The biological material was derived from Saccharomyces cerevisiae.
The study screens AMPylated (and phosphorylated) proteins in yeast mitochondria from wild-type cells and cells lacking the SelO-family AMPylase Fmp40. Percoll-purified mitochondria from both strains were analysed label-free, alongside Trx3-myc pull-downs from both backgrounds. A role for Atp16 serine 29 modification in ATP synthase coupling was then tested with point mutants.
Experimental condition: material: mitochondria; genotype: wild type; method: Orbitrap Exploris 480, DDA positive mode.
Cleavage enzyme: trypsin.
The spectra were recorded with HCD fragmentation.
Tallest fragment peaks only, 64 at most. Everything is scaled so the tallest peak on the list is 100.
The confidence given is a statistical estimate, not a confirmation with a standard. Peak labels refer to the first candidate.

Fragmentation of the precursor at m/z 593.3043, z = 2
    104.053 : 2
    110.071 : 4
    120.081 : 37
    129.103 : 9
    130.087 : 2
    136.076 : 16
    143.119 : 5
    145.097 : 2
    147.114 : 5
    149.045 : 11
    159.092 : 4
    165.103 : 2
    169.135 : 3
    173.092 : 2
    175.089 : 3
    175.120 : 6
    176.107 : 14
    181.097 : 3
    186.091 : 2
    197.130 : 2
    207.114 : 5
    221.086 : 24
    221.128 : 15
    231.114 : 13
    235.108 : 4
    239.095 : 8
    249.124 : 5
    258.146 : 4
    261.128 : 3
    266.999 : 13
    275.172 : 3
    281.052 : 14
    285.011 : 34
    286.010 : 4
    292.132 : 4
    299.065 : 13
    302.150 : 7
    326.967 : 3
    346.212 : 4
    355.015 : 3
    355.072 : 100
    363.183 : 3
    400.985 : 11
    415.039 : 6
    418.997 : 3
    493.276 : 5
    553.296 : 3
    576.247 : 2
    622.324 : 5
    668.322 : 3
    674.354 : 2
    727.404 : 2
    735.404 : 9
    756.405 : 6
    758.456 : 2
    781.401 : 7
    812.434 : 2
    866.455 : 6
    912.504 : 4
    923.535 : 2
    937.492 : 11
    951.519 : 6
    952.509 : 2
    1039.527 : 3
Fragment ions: 147.114 y1; 275.172 y2; 346.212 y3; 493.276 y4; 622.324 y5; 735.404 y6; 866.455 y7; 937.492 y8; 249.124 b2; 129.103 y1-H2O; 130.087 y1-NH3; 258.146 y2-NH3; 231.114 b2-H2O; 302.150 b3-H2O; 221.128 a2; 104.053 M immonium; 120.081 F immonium
Best hit: FTAMLEFAQK - high
Mods: none
Formula: C55H84N12O15S
Error: +3.4 ppm
Share of listed intensity explained: 27%
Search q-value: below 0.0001
Protein match: Citrate synthase 3, mitochondrial (CIT3, P43635)
Taxon: Saccharomyces cerevisiae
Neutral mass: 1184.594 Da
Stretches of unproven order: F1-T2